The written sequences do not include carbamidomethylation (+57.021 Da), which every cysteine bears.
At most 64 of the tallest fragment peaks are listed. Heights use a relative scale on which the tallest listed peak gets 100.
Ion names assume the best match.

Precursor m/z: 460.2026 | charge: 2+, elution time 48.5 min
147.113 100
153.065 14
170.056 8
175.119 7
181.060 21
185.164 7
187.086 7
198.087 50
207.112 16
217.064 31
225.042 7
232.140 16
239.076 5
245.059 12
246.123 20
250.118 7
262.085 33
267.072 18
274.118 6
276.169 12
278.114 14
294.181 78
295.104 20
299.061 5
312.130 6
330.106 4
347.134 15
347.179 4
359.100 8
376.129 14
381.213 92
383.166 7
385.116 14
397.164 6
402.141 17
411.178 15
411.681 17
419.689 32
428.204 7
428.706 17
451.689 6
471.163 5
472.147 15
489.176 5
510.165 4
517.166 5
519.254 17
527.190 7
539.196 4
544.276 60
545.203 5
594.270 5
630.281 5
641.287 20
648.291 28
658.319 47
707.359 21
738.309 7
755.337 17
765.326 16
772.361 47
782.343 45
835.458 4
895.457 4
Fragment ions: 147.113 = y(1); 198.087 = b(2)-64; 245.059 = b(2)-17; 250.118 = internal NY-28; 262.085 = b(2); 276.169 = y(2)-18; 278.114 = internal NY; 294.181 = y(2); 312.130 = b(3)-64; 359.100 = b(3)-17; 376.129 = b(3); 381.213 = y(3); 428.204 = precursor-64^2; 451.689 = precursor-17^2; 539.196 = b(4); 544.276 = y(4); 641.287 = y(5)-17; 658.319 = y(5); 755.337 = y(6)-17; 772.361 = y(6)
Assignment: M[+15.9949]NNYSFK
Estimated confidence: 99%
Calculated mass: 918.3906 Da; Explained intensity: 53%; Bond coverage: 6 of 6

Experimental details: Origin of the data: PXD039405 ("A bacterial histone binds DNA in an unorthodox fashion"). Experimental condition: organism: Bdellovibrio bacteriovorus; material: cells; extract: whole cell extract; method: Q Exactive, HCD, 120 min gradient. The digesting enzyme was trypsin. Fragmentation used: HCD.